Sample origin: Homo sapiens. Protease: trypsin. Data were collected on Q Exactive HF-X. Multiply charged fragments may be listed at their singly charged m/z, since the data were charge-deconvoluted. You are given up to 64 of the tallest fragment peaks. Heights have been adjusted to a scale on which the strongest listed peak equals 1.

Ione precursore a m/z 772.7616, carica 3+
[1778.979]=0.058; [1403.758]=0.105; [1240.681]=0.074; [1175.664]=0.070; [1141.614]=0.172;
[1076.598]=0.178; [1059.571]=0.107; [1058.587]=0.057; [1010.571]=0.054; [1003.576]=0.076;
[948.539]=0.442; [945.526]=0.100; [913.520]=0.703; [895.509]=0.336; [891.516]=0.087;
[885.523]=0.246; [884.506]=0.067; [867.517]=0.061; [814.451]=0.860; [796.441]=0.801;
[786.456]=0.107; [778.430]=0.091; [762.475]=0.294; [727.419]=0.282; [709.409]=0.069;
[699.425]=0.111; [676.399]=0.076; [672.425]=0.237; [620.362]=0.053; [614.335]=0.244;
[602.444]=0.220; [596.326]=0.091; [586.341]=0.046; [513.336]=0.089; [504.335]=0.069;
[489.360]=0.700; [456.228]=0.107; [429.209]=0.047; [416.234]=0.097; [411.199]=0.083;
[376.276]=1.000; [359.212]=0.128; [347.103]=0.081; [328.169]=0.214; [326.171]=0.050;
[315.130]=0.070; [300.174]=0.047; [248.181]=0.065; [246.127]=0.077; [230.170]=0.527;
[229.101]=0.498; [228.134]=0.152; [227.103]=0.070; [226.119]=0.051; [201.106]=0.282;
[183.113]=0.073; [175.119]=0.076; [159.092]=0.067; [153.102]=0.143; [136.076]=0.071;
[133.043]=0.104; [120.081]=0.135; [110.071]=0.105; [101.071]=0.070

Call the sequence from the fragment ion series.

The uncharged mass of the precursor at m/z 772.7616 (3+) is 2315.263 Da.

y series, C-terminal end first, starting from the mass of water plus a proton (19.018):
y1 376.276: +357.258 = K(+229.16)
y2 489.360: +113.084 = L/I
y3 602.444: +113.084 = L/I
y4 762.475: +160.031 = C(+57.02)
y5 891.516: +129.041 = E
y6 948.539: +57.023 = G
y7 1076.598: +128.059 = Q
y8 1175.664: +99.066 = V
y10 1403.758: +228.094 = maybe D + L/I, or E + V, or M + P, or N + N; order not shown
Step from the final y ion to the whole peptide (MH+): 912.51 = unidentified residues

b ladder, read from the N-terminal end, beginning with a proton (1.007):
b1 359.212: +358.205 = E with the terminal +229.16
b2 416.234: +57.022 = G
b4 614.335: +198.101 = maybe P + T; order not shown
b5 727.419: +113.084 = L/I
b6 814.451: +87.032 = S
b7 913.520: +99.069 = V
b8 1010.571: +97.051 = P
b9 1141.614: +131.043 = M
b10 1240.681: +99.067 = V

These steps get as far as [+229.1629]-EG[198.101 Da]LSVPMVQGEC[+57.0215]LLK[+229.1629], leaving the gaps open. Leu and Ile weigh the same, so both are written L.

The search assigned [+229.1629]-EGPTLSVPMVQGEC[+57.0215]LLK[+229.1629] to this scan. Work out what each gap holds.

198.101 Da is PT, whose residues add up to 198.100.
Peptide mass: 2315.263 Da (calculated).

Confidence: 99%
Labelled peaks: 376.276 y1, 489.360 y2, 602.444 y3, 762.475 y4, 891.516 y5, 948.539 y6, 1076.598 y7, 1175.664 y8, 1403.758 y10, 359.212 b1, 416.234 b2, 614.335 b4, 727.419 b5, 814.451 b6, 913.520 b7, 1010.571 b8, 1141.614 b9, 1240.681 b10, 1058.587 y7-H2O, 1059.571 y7-NH3, 596.326 b4-H2O, 709.409 b5-H2O, 796.441 b6-H2O, 895.509 b7-H2O, 586.341 a4, 699.425 a5, 786.456 a6, 885.523 a7, 201.106 internal PM-CO, 228.134 internal VQ, 229.101 internal PM, 315.130 internal QGE, 328.169 internal VPM, 347.103 internal GEC[+57.0215], 456.228 internal PMVQ, 101.071 immonium Q, 133.043 immonium C(cam), 230.170 intact tag